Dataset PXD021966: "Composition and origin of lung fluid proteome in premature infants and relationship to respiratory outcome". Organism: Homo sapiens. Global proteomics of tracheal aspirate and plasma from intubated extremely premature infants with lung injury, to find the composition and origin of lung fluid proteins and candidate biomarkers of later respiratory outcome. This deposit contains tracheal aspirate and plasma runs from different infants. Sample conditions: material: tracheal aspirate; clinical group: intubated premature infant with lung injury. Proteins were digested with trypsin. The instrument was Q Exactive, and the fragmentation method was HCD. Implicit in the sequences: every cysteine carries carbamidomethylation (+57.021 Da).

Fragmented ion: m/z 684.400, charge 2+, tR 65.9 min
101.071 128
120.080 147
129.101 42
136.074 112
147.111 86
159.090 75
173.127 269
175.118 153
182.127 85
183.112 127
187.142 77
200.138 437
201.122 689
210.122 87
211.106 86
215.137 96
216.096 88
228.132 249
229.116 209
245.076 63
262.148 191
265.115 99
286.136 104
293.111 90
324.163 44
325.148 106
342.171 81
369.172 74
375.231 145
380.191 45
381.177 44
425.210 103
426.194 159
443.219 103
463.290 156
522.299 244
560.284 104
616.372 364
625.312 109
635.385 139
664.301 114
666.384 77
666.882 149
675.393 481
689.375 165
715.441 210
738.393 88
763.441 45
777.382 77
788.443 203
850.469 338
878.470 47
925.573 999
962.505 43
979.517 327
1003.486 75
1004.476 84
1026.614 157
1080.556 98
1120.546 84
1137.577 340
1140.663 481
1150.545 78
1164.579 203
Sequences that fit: {"QVNTPLVGASLLR": "98%"}
Calculated monoisotopic mass: 1366.7932 Da
Intensity explained: 53%
Cleavages seen: 6 of 12
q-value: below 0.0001
Species: Homo sapiens
Precursor neutral mass: 1366.785 Da
Peptide ends: one end was not made by the enzyme
Labelled peaks: 101.071 a1; 173.127 internal-SL-CO; 175.118 y1; 183.112 internal-SL-H2O; 200.138 a2; 201.122 internal-SL; 210.122 b2-H2O; 211.106 b2-NH3; 216.096 internal-NT; 228.132 b2; 324.163 b3-H2O; 325.148 b3-NH3; 342.171 b3; 425.210 b4-H2O; 426.194 b4-NH3; 443.219 b4; 463.290 y9^2+; 616.372 y6; 675.393 prec-H2O^2+; 715.441 y7; 925.573 y9; 1026.614 y10; 1140.663 y11